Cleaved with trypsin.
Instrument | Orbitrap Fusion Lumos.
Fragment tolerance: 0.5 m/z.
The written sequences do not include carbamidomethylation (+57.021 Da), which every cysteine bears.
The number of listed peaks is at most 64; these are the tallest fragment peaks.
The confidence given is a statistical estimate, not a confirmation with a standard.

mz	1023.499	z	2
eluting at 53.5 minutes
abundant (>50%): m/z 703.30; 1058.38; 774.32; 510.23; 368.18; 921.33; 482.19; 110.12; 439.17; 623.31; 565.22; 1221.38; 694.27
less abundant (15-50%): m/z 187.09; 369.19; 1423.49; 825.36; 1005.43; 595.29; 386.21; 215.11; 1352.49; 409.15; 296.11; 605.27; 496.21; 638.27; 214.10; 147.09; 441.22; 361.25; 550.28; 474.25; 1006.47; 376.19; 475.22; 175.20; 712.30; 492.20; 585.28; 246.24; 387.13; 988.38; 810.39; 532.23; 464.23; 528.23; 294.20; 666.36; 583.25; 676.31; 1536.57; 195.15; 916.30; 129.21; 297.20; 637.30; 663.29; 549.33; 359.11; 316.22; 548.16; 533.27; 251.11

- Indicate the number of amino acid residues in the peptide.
  It has 18 residues.

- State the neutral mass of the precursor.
  The value is 2044.983 Da, the product of (m/z − 1.00728) and 2.

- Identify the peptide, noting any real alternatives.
  - TLTGHLAMYHFAPTENSR 0.99

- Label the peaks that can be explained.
  immonium H at 110.12; y1 at 175.20; a2 at 187.09; b2 at 215.11; b3 at 316.22; y3-17 at 359.11; y3 at 376.19; a5 at 482.19; b5-18 at 492.20; b5 at 510.23; a6 at 595.29; b6-18 at 605.27; b6 at 623.31; a7 at 666.36; b7-18 at 676.31; b7 at 694.27; y6 at 703.30; y12(2+) at 712.30; y7 at 774.32; b8 at 825.36; y16(2+) at 916.30; y8 at 921.33; b9 at 988.38; y9 at 1058.38; y10 at 1221.38; y11 at 1352.49; y12 at 1423.49; y13 at 1536.57

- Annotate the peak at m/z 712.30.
  m/z 712.30 is identified as y12(2+), representing the last 12 residues (AMYHFAPTENSR), charge 2+.

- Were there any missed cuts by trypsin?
  None.